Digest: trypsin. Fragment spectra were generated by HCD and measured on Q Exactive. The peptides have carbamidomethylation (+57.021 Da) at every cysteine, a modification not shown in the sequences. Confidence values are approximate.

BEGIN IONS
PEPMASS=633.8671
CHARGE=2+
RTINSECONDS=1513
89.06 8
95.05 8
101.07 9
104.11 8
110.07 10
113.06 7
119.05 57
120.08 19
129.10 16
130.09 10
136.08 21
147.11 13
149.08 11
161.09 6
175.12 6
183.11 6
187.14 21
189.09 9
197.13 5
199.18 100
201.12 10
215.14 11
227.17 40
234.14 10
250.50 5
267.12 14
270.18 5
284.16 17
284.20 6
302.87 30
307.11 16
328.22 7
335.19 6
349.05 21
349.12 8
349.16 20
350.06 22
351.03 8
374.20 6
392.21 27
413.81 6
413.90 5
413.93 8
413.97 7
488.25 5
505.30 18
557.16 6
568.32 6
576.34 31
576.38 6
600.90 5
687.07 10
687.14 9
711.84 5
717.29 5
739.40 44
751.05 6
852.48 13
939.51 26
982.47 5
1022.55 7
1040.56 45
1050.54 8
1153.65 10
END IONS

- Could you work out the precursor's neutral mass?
  Take the m/z, subtract 1.00728, multiply what remains by 2, and you get 1265.720 Da.

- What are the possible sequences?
  ILTSLYALGTSK
How sure: 0.99

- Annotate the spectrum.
  - 129.10: y1-H2O
- 130.09: y1-NH3
- 136.08: imm(Y)
- 147.11: y1
- 161.09: internal-TS-CO
- 183.11: internal-SL-H2O
- 187.14: internal-LT-CO
- 189.09: internal-TS
- 197.13: internal-LT-H2O
- 199.18: a2
- 201.12: internal-SL
- 215.14: internal-LT
- 227.17: b2
- 234.14: y2
- 328.22: b3
- 335.19: y3
- 374.20: y4-H2O
- 392.21: y4
- 505.30: y5
- 568.32: y11-H2O++
- 576.34: y6
- 739.40: y7
- 852.48: y8
- 939.51: y9
- 1022.55: y10-H2O
- 1040.56: y10
- 1153.65: y11

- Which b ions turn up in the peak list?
  b2 and b3.

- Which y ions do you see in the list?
  y1, y2, y3, y4, y5, y6, y7, y8, y9, y10 and y11.